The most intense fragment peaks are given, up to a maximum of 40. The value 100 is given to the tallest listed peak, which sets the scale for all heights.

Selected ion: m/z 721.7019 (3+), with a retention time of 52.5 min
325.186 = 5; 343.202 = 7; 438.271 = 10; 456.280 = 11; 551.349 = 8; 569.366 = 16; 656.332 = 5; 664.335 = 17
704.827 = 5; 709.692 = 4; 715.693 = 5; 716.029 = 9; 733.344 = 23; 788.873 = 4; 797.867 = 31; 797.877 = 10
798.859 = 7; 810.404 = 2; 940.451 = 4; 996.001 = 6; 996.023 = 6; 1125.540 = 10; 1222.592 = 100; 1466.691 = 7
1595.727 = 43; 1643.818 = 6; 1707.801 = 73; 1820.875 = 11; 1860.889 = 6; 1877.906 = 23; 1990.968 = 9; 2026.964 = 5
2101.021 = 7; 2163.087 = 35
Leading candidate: ATLGLIEGGEPPPHM[Oxidation]ETQAAK, 90%
Modified residues: oxidation on M15
Molecular formula: C93H151N25O32S
Monoisotopic mass: 2162.0678 Da
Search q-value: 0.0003
Order taken from the database: A1-T2, G9-E10, P12-K21
Matched peaks: 325.186 -> b4-H2O+, 343.202 -> b4+, 438.271 -> b5-H2O+, 456.280 -> b5+, 551.349 -> b6-H2O+, 569.366 -> b6+, 664.335 -> y19+++, 704.827 -> y13++, 715.693 -> precursor-H2O+++, 716.029 -> precursor-NH3+++, 733.344 -> y14++, 797.867 -> y15++, 996.001 -> y19++, 1125.540 -> y10+, 1222.592 -> y11+, 1707.801 -> y16+, 1820.875 -> y17+, 1860.889 -> y18-NH3+, 1877.906 -> y18+, 1990.968 -> y19+, 2163.087 -> precursor+

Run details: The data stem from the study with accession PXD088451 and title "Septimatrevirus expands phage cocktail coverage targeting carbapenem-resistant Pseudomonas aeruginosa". The peptides come from proteins digested with trypsin. The mass spectrometer used for acquisition was timsTOF HT.